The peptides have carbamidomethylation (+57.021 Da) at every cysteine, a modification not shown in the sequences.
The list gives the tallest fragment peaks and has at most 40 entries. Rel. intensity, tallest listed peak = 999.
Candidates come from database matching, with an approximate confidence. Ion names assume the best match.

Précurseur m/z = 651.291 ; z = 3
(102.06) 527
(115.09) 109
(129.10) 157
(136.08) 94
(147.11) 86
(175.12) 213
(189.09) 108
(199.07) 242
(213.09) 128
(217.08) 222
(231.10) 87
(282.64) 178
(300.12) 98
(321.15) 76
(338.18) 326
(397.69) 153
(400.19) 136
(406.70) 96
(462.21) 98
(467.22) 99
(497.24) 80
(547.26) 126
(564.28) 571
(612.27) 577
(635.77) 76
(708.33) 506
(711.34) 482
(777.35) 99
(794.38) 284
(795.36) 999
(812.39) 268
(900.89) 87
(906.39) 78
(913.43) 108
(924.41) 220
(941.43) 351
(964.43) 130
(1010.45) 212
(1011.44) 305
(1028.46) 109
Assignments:
- y1, 175.12
- y2, 338.18
- y3, 467.22
- y4, 564.28
- y4²⁺, 282.64
- y6, 708.33
- y7, 795.36
- y8, 924.41
- y9, 1011.44
- b4, 400.19
- b5, 497.24
- b6, 612.27
- b7, 711.34
- b8, 812.39
- b8²⁺, 406.70
- b9, 941.43
- b10, 1028.46
- y2-NH3, 321.15
- y4-NH3, 547.26
- y7-H2O, 777.35
- y8-H2O, 906.39
- b8-H2O, 794.38
- b8-H2O²⁺, 397.69
- b9-H2O²⁺, 462.21
- b10-H2O, 1010.45
- internal ES-CO, 189.09
- internal ES-H2O, 199.07
- internal PD, 213.09
- internal ES, 217.08
- internal TE, 231.10
- immonium E, 102.06
- immonium Y, 136.08
Interpretation: DGARPDVTESESGSPEYR
Confidence: 99%
Modifications: none
Calculated mass: 1950.8555 Da
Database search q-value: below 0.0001
Stretches of unproven order: D1-R4, G13-S14

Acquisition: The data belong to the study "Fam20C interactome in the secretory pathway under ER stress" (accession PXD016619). The sample comes from Homo sapiens. The sample: strain: HepG2; material: cells; genotype: FLAG-tagged Fam20C overexpression; extract: anti-FLAG immunoprecipitation, in-gel digest. The proteins had been digested by trypsin. Peptides were fragmented with HCD and the spectra were recorded on Q Exactive.